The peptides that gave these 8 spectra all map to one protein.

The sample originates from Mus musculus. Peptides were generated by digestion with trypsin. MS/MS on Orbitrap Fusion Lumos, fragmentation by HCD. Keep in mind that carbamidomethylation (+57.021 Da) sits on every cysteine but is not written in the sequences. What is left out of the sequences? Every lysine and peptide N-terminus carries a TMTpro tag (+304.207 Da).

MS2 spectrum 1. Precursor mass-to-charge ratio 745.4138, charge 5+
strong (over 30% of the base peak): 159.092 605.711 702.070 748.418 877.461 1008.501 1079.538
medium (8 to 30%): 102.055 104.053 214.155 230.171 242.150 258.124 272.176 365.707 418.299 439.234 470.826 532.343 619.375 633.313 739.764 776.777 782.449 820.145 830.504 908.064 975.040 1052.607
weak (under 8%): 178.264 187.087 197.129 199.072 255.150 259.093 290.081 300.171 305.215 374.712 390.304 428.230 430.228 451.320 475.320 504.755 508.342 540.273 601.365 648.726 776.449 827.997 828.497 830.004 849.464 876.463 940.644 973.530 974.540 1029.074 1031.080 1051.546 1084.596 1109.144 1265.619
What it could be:
- IGGSEEMAWLQICEPTEKDKGK, secure, 99%
Fragment ions:
102.06	imm. E
104.05	imm. M
159.09	imm. W
214.16	int. LQ-CO
242.15	int. LQ
258.12	int. AW
259.09	int. EE
272.18	int. WL-CO
290.08	int. CE
300.17	int. WL
305.22	intact tag
390.30	a1
418.30	b1
428.23	int. WLQ
451.32	y1
470.83	y3²⁺
475.32	b2
508.34	y2
532.34	b3
601.37	b4-H2O
605.71	y8³⁺
619.38	b4
648.73	y9³⁺
702.07	y10³⁺
739.76	y11³⁺
748.42	b5
782.45	y12³⁺
820.15	y13³⁺
849.46	a6
877.46	b6
908.06	y8²⁺
940.64	y3
1008.50	b7
1051.55	a8
1052.61	y10²⁺
1079.54	b8
1109.14	y11²⁺
1265.62	b9

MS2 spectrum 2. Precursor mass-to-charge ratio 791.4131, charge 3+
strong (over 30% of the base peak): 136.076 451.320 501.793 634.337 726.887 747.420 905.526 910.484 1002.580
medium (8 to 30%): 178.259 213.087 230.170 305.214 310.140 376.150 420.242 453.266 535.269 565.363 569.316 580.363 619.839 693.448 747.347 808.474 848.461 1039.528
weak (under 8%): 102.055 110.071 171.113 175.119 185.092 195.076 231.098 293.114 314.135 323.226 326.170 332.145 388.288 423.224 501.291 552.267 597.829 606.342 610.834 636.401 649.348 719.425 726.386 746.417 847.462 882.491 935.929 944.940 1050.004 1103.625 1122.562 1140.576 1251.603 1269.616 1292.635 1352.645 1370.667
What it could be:
- DDVLYETETPPDLEK, probable, 90%
Fragment ions:
102.06	imm. E
136.08	imm. Y
185.09	int. PD-CO
213.09	int. PD
231.10	int. ET
293.11	int. YE
305.21	intact tag
310.14	int. PPD
314.14	int. TET-H2O
326.17	int. PDL
332.15	int. TET
420.24	b1
423.22	int. PPDL
451.32	y1
453.27	y5²⁺
501.79	y6²⁺
535.27	b2
552.27	int. PPDLE
580.36	y2
606.34	a3
634.34	b3
693.45	y3
719.43	a4
747.42	b4
808.47	y4
882.49	a5
905.53	y5
910.48	b5
1002.58	y6
1039.53	b6
1103.63	y7
1122.56	b7-H2O
1140.58	b7
1251.60	b8-H2O
1269.62	b8
1352.65	b9-H2O
1370.67	b9

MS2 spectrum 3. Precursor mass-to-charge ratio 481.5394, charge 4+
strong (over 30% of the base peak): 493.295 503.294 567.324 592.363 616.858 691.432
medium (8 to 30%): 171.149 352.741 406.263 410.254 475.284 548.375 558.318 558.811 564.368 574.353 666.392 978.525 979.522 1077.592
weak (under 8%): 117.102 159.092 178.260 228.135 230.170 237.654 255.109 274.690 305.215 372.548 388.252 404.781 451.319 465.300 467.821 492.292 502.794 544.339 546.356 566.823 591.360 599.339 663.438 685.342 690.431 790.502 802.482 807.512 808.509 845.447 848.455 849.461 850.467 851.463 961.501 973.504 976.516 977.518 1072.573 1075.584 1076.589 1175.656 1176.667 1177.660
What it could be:
- TSVVVQWDRPK, secure, 99%
Fragment ions:
159.09	imm. W
228.14	int. VQ
274.69	y2²⁺
305.22	intact tag
352.74	y3²⁺
406.26	b1
410.25	y4²⁺
451.32	y1
465.30	a2
475.28	b2-H2O
493.30	b2
503.29	y5²⁺
548.38	y2
558.32	y6-H2O²⁺
558.81	y6-NH3²⁺
564.37	a3
567.32	y6²⁺
574.35	b3-H2O
592.36	b3
616.86	y7²⁺
663.44	a4
666.39	y8²⁺
691.43	b4
790.50	b5
802.48	y4-NH3

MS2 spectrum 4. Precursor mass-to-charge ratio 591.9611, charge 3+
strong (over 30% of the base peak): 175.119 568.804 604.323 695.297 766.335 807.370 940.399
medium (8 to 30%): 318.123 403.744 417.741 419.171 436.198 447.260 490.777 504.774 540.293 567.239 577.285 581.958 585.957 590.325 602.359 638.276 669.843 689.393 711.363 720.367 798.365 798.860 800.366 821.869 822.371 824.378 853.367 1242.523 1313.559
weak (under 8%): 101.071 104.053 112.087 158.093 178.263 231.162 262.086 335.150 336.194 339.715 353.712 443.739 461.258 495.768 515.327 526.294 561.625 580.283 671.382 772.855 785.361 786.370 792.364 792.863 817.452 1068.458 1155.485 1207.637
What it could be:
- RASSQSSAGAMTCR, secure, 99%
Fragment ions:
101.07	imm. Q
104.05	imm. M
112.09	imm. R-NH3
158.09	y1-NH3
175.12	y1
231.16	b1²⁺
262.09	int. TC
318.12	y2-NH3
335.15	y2
353.71	b4²⁺
417.74	b5²⁺
419.17	y3-NH3
436.20	y3
461.26	b6²⁺
495.77	b7-H2O²⁺
504.77	b7²⁺
515.33	b2-NH3
540.29	b8²⁺
567.24	y4
568.80	b9²⁺
585.96	parent-H2O³⁺
602.36	b3-NH3
604.32	b10²⁺
638.28	y5
669.84	b11²⁺
689.39	b4-NH3
695.30	y6
711.36	b12-H2O²⁺
720.37	b12²⁺
766.34	y7
817.45	b5-NH3
853.37	y8
940.40	y9
1068.46	y10
1155.49	y11
1207.64	b10
1242.52	y12
1313.56	y13

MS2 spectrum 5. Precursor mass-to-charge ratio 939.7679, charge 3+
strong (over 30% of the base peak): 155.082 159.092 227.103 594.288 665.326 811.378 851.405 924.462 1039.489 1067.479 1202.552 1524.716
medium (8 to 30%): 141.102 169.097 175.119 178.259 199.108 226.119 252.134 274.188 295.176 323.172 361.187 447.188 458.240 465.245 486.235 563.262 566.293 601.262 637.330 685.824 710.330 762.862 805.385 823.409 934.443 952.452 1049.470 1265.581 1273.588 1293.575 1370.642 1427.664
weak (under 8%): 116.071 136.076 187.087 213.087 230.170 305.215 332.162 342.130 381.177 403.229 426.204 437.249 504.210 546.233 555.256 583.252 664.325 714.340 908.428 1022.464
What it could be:
- CEAWTDPEPGPAYDLTFCEVR, secure, 99%
Fragment ions:
136.08	imm. Y
141.10	int. PA-CO
155.08	int. PG
159.09	imm. W
169.10	int. PA
175.12	y1
199.11	int. PE-CO
213.09	int. DP
226.12	int. GPA
227.10	int. PE
252.13	int. PGP
274.19	y2
305.22	intact tag
323.17	int. PGPA
332.16	int. PAY
342.13	int. DPE
381.18	int. PEPG
403.23	y3
437.25	a1
447.19	int. PAYD
465.25	b1
486.24	int. PGPAY
546.23	y4-NH3
563.26	y4
566.29	a2
594.29	b2
601.26	int. PGPAYD
637.33	a3
665.33	b3
685.82	y11²⁺
710.33	y5
714.34	y12²⁺
762.86	y13²⁺
811.38	y6
823.41	a4
851.41	b4
924.46	y7
934.44	b5-H2O
952.45	b5
1022.46	y8-NH3
1039.49	y8
1049.47	b6-H2O
1067.48	b6
1202.55	y9
1265.58	a8
1273.59	y10
1293.58	b8
1370.64	y11
1427.66	y12
1524.72	y13

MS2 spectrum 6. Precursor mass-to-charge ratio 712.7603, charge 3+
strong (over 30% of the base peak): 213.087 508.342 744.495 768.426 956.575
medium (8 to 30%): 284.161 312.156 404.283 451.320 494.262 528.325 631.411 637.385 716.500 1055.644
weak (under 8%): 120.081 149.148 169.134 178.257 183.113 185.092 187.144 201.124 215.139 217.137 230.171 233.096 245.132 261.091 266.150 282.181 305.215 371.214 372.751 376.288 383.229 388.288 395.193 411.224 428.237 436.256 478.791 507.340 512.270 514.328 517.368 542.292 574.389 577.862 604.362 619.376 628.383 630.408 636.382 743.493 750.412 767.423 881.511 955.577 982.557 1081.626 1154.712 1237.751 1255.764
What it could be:
- VIGGLPDVVTIMEGK, secure, 99%
Fragment ions:
183.11	int. VT-H2O
185.09	int. PD-CO
187.14	int. TI-CO
201.12	int. VT
213.09	int. PD
215.14	int. TI
217.14	int. IM-CO
233.10	int. ME-CO
245.13	int. IM
261.09	int. ME
305.22	intact tag
312.16	int. PDV
376.29	a1
404.28	b1
411.22	int. PDVV
451.32	y1
508.34	y2
512.27	int. PDVVT
517.37	b2
574.39	b3
619.38	y3-H2O
631.41	b4
637.39	y3
716.50	a5
744.50	b5
750.41	y4-H2O
768.43	y4
881.51	y5
956.58	b7
982.56	y6
1055.64	b8
1081.63	y7
1154.71	b9
1237.75	b10-H2O
1255.76	b10

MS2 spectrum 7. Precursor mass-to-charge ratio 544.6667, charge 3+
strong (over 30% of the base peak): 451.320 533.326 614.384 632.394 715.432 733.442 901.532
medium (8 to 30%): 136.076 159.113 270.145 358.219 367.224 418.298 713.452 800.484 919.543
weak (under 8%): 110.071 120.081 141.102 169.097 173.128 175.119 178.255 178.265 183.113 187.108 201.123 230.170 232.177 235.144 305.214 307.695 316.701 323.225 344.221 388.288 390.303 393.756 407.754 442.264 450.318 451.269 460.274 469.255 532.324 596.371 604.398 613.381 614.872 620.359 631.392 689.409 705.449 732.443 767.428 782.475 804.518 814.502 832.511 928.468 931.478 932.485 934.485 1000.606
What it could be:
- IDVTVSVYK, secure, 99%
Fragment ions:
136.08	imm. Y
159.11	int. VS-CO
169.10	int. VS-H2O
173.13	int. VT-CO
183.11	int. VT-H2O
187.11	int. VS
201.12	int. VT
305.21	intact tag
307.70	y2²⁺
390.30	a1
418.30	b1
451.32	y1
533.33	b2
596.37	y2-H2O
604.40	a3
614.38	y2
632.39	b3
705.45	a4
713.45	y3
715.43	b4-H2O
733.44	b4
782.48	y4-H2O
800.48	y4
804.52	a5
814.50	b5-H2O
832.51	b5
901.53	b6-H2O
919.54	b6
1000.61	y6

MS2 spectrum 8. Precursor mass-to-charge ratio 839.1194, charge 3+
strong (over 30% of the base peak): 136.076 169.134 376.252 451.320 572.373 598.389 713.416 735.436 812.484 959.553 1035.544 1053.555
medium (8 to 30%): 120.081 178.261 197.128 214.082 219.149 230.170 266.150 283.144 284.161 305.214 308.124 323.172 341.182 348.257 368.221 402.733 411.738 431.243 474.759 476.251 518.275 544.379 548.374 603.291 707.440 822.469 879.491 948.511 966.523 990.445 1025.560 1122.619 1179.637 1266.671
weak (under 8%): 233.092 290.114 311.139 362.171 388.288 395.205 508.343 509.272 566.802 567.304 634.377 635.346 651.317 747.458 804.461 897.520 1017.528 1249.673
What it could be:
- APVYSGSSPVSGYFVDFK, secure, 99%
Fragment ions:
120.08	imm. F
136.08	imm. Y
169.13	int. PV-CO
197.13	int. PV
266.15	int. SPV-H2O
283.14	int. YF-CO
284.16	int. SPV
290.11	int. YSG-H2O
305.21	intact tag
308.12	int. YSG
311.14	int. YF
341.18	int. PVSG
348.26	a1
362.17	int. FVD
376.25	b1
451.32	y1
544.38	a3
572.37	b3
598.39	y2
651.32	int. PVSGYF
707.44	a4
713.42	y3
735.44	b4
804.46	b5-H2O
812.48	y4
822.47	b5
879.49	b6
948.51	b7-H2O
959.55	y5
966.52	b7
1025.56	a8
1035.54	b8-H2O
1053.56	b8
1122.62	y6
1179.64	y7
1249.67	b10
1266.67	y8

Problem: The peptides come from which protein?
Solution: Myomesin 2 (Myom2, Q14BI5).

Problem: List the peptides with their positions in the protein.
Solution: RASSQSSAGAMTCR (56-69), TSVVVQWDRPK (626-636), CEAWTDPEPGPAYDLTFCEVR (805-825), APVYSGSSPVSGYFVDFK (835-852), DDVLYETETPPDLEK (1166-1180), IGGSEEMAWLQICEPTEKDKGK (1279-1300), VIGGLPDVVTIMEGK (1346-1360), IDVTVSVYK (1429-1437).

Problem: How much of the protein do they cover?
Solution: Coverage = 125/1463 residues = 9%.